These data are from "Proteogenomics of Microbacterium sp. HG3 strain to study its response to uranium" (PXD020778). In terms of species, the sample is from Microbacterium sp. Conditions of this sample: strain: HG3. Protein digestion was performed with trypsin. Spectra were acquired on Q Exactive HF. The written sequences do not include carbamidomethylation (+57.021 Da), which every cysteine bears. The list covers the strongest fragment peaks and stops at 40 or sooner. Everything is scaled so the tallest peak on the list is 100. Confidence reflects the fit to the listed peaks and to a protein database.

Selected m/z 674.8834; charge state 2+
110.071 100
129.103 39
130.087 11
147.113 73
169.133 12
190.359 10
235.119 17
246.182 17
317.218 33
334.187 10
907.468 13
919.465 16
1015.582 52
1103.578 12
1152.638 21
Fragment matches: 147.113 is y1, 246.182 is y2, 317.218 is y3, 1015.582 is y10, 1152.638 is y11, 334.187 is b3, 919.465 is b9, 1103.578 is b11, 129.103 is y1-18, 130.087 is y1-17, 169.133 is a2, 235.119 is internal PH, 110.071 is immonium H
Match: VPHGEQGTIIAVK 0.99
Molecular formula: C60H101N17O18
Bond coverage: 6 of 12